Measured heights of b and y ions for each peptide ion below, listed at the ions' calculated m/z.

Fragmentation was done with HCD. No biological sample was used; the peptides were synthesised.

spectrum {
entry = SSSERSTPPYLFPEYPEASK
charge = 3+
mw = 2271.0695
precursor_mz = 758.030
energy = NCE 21
mz	Intensity	Ion
147.113	1	y1
175.071	1	b2
234.145	1	y2
305.182	1	y3
416.693	3	b8^2
460.722	85	y8^2
465.220	7	b9^2
531.277	6	y5
534.256	32	y9^2
546.751	18	b10^2
547.247	11	b5
590.798	1	y10^2
603.293	70	b11^2
676.828	64	b12^2
694.341	5	y6
720.856	1	y12^2
725.354	3	b13^2
735.327	11	b7
769.382	9	y13^2
789.875	1	b14^2
823.383	5	y7
871.407	2	b15^2
920.436	100	y8
1019.973	1	b18^2
1049.510	1	y18^2
1067.504	18	y9
1092.496	14	b10
1180.589	4	y10
1205.580	20	b11
1343.652	1	y11
1352.648	21	b12
1440.705	1	y12
}

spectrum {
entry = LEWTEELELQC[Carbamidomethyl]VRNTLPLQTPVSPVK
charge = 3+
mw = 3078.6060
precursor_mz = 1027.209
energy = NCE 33
mz	Intensity	Ion
147.113	25	y1
243.134	78	b2
246.181	9	y2
343.234	82	y3
429.213	21	b3
430.266	67	y4
530.261	17	b4
626.387	100	y6
659.304	9	b5
727.435	38	y7
788.346	9	b6
855.493	11	y8
905.006	23	y16^2
968.578	11	y9
969.035	17	y17^2
1025.578	33	y18^2
1065.630	99	y10
1090.099	31	y19^2
1146.641	18	y20^2
1178.714	9	y11
1211.162	19	y21^2
1227.620	10	b20^2
1275.683	21	y22^2
1276.147	18	b21^2
1326.207	25	y23^2
1419.247	13	y24^2
}

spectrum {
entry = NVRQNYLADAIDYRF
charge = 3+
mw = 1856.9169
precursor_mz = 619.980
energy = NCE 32
mz	Intensity	Ion
166.086	7	y1
214.119	5	b2
306.664	10	b5^2
322.187	5	y2
370.220	5	b3
388.196	34	b6^2
444.738	6	b7^2
450.217	1	y7^2
480.257	5	b8^2
485.251	100	y3
498.278	6	b4
537.770	7	b9^2
573.289	1	b10^2
600.278	63	y4
612.321	56	b5
713.362	34	y5
775.385	81	b6
784.399	40	y6
822.910	6	y13^2
846.926	2	b14^2
872.444	2	y14^2
888.469	21	b7
899.426	51	y7
959.506	7	b8
970.463	64	y8
1074.533	13	b9
1083.547	10	y9
1145.570	7	b10
}

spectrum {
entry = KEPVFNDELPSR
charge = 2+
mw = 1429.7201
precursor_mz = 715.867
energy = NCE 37
mz	Intensity	Ion
175.119	14	y1
258.145	18	b2
262.151	3	y2
355.198	2	b3
359.204	46	y3
454.266	4	b4
472.288	44	y4
489.238	1	y8^2
587.299	12	y10^2
601.330	59	y5
601.334	59	b5
716.357	38	y6
830.400	41	y7
830.404	41	b7
959.447	2	b8
977.469	100	y8
1072.531	1	b9
1076.537	27	y9
1173.590	90	y10
1302.632	9	y11
}

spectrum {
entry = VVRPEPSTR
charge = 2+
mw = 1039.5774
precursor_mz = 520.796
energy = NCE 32
mz	Intensity	Ion
175.119	40	y1
199.144	10	b2
343.677	13	y6^2
355.245	57	b3
421.728	9	y7^2
460.251	57	y4
581.341	51	b5
686.347	100	y6
765.425	11	b7
866.473	17	b8
}

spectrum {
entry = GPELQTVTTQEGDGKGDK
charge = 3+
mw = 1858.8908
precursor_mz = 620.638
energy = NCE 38
mz	Intensity	Ion
147.113	16	y1
155.081	74	b2
252.642	6	y5^2
262.140	7	y2
284.124	100	b3
310.156	3	y6^2
319.161	40	y3
338.667	5	y7^2
397.208	16	b4
447.256	13	y4
467.217	3	y9^2
504.278	74	y5
517.741	6	y10^2
525.267	14	b5
568.265	10	y11^2
617.799	2	y12^2
619.305	16	y6
626.314	16	b6
668.323	5	y13^2
676.326	85	y7
725.383	4	b7
771.376	2	b15^2
788.894	2	y15^2
805.369	60	y8
933.427	16	y9
1034.475	30	y10
1135.523	44	y11
1234.591	11	y12
1335.639	9	y13
}

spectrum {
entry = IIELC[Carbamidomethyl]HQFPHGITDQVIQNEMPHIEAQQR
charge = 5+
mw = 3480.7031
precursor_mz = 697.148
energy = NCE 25
mz	Intensity	Ion
175.119	2	y1
227.175	6	b2
303.178	1	y2
356.218	2	b3
431.236	2	y3
441.233	6	y7^2
451.551	1	y11^3
469.302	1	b4
489.759	25	y8^2
494.237	7	y12^3
502.273	5	y4
531.932	16	y13^3
554.608	1	b14^3
555.280	10	y9^2
564.954	1	y14^3
597.294	11	b15^3
619.801	10	y10^2
629.333	1	b5
631.316	10	y5
638.319	1	b10^2
666.830	3	b11^2
668.012	1	b17^3
676.822	63	y11^2
723.372	6	b12^2
740.852	95	y12^2
744.400	5	y6
766.392	1	b6
773.895	3	b13^2
791.727	1	b20^3
797.394	53	y13^2
831.409	22	b14^2
846.928	4	y14^2
881.459	9	y7
894.450	2	b7
895.438	100	b15^2
944.972	83	b16^2
978.512	18	y8
1001.514	8	b17^2
1041.519	3	b8
1065.544	1	b18^2
1109.552	2	y9
1275.630	1	b10
1352.638	1	y11
1445.736	1	b12
}

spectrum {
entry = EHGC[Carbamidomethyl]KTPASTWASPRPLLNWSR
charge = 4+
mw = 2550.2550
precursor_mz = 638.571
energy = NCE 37
mz	Intensity	Ion
175.119	46	y1
267.109	39	b2
324.130	10	b3
562.273	8	y4
569.828	15	y9^2
612.256	6	b5
613.344	35	y10^2
648.862	100	y11^2
741.902	86	y12^2
792.426	46	y13^2
835.942	100	y14^2
871.460	49	y15^2
885.494	39	y7
919.987	78	y16^2
970.510	15	y17^2
}

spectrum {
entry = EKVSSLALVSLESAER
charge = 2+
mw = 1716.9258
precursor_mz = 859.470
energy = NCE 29
mz	Intensity	Ion
175.119	19	y1
258.145	22	b2
357.213	52	b3
444.245	8	b4
462.231	19	y4
591.273	9	y5
644.361	8	b6
704.357	16	y6
715.398	13	b7
791.389	80	y7
794.949	10	y15^2
828.483	13	b8
890.458	67	y8
927.551	13	b9
1003.542	74	y9
1074.579	100	y10
1187.663	34	y11
1274.695	39	y12
1361.727	98	y13
1460.796	52	y14
}